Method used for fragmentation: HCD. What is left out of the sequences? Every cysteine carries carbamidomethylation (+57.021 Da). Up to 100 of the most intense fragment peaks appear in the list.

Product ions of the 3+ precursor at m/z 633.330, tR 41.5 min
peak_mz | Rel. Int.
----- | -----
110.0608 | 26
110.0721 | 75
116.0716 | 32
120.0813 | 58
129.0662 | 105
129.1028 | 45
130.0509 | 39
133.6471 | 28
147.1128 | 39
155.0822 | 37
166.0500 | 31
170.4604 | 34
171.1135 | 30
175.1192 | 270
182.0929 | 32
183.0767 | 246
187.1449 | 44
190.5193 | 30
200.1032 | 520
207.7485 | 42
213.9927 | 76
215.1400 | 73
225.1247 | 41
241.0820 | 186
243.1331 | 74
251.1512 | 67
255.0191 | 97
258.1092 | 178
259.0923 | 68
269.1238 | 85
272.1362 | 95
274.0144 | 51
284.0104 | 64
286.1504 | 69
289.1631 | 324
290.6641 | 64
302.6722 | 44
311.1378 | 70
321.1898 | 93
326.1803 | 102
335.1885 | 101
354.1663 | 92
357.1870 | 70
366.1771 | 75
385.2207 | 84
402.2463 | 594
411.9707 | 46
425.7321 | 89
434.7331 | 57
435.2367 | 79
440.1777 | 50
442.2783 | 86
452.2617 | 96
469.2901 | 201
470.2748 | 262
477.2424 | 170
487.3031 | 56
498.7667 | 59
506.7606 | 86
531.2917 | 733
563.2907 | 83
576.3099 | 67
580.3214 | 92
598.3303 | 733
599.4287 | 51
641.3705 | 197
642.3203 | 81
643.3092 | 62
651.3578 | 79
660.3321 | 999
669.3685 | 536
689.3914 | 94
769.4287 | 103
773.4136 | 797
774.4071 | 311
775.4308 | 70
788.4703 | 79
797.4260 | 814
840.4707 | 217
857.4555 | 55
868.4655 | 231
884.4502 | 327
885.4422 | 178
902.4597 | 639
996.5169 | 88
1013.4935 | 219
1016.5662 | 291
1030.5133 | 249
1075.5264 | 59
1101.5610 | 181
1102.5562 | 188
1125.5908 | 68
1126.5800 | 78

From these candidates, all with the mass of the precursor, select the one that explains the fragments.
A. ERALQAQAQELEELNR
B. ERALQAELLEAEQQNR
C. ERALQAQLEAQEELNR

A, sequence ERALQAQAQELEELNR.

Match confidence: confident, 99%
Interpreted peaks:
y_1	175.12
internal-QA	200.10
internal-EL-CO	215.14
internal-EL-H2O	225.12
internal-EE-H2O	241.08
internal-EL	243.13
internal-QE	258.11
internal-EE	259.09
b_2-NH3	269.12
y_2-NH3	272.14
b_2	286.15
y_2	289.16
b_5-H2O^2+	290.66
b_6-H2O^2+	326.18
b_6^2+	335.19
b_3	357.19
y_3-NH3	385.22
y_3	402.25
b_8-H2O^2+	425.73
b_8^2+	434.73
a_4	442.28
b_4-H2O	452.26
internal-RALQ	469.29
b_4	470.27
b_9^2+	498.77
y_8-H2O^2+	506.76
y_4	531.29
b_10^2+	563.29
b_5-H2O	580.32
b_5	598.33
a_6	641.37
y_5-H2O	642.32
y_5-NH3	643.31
b_6-H2O	651.36
y_5	660.33
b_6	669.37
a_7	769.43
y_6	773.41
b_7	797.43
a_8	840.47
b_8	868.47
y_7-H2O	884.45
y_7-NH3	885.44
y_7	902.46
b_9	996.52
y_8-NH3	1013.49
y_8	1030.51
y_9	1101.56
y_9 13C	1102.56